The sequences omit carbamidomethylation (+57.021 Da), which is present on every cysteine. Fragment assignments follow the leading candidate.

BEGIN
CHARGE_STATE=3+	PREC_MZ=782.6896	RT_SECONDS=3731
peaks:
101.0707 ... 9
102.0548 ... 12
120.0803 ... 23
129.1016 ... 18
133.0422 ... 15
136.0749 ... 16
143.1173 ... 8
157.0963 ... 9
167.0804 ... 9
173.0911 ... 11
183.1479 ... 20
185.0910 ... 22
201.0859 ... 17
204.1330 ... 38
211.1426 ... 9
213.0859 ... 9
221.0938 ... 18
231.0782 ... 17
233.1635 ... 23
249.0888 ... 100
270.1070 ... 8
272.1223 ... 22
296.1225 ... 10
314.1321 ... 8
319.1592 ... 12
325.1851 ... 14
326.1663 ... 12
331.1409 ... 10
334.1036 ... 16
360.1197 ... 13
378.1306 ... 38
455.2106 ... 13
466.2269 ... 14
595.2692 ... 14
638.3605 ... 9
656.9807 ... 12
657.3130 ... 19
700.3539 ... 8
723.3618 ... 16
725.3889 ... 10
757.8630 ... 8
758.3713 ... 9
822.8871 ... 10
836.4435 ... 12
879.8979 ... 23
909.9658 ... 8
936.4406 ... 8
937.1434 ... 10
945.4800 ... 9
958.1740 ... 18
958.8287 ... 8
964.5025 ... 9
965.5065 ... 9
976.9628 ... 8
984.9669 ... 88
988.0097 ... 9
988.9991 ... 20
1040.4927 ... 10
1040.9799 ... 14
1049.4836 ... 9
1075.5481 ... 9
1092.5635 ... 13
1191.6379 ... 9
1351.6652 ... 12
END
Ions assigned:
204.13  y2+ +GK
319.16  y3+ +D
466.23  y4+ +F
595.27  y5+ +E
723.36  y6+ +K
836.44  y7+ +L
964.50  y8+ +Q
1092.56  y9+ +Q
1191.64  y10+ +V
1351.67  y11+ +C
757.86  y12++ +Y
879.90  y14++ +DE
936.44  y15++ +I
984.97  y16++ +P
656.98  y16+++
1049.48  y17++ +E
249.09  b2+ +M(+15.99)T
378.13  b3+ +E
129.10  y1-H2O+
1040.98  y17-NH3++
185.09  b2-CH4SO+
231.08  b2-H2O+
314.13  b3-CH4SO+
360.12  b3-H2O+
221.09  a2+
183.15  PI-CO internal
211.14  PI internal
326.17  PID internal
455.21  EPID internal
101.07  Imm-Q
102.05  Imm-E
120.08  Imm-F
133.04  Imm-C(cam)
136.07  Imm-Y
657.31  y16+++ iso1
758.37  y12++ iso1
965.51  y8+ iso1
Best hit: M(+15.99)TEPIDEYCVQQLKEFDGK [99%]
Mods: oxidation on M1
Molecular formula: C101H156N24O36S2
Monoisotopic mass: 2345.0556 Da
Precursor error: -3.7 ppm
Explained intensity: 70%
Cleavages seen: 15 of 18

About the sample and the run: Species of origin: Homo sapiens. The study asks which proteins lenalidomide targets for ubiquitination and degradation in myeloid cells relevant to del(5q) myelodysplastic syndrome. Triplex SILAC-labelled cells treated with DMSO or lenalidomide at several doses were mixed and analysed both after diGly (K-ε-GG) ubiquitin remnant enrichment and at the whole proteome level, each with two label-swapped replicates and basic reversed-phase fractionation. Experimental condition: extract: whole proteome; method: triplex SILAC (light/medium/heavy), basic reversed-phase fractionation, Q Exactive; silac mix: light lenalidomide 1 uM, medium lenalidomide 10 uM, heavy DMSO; fraction: 22. Frag. method: HCD.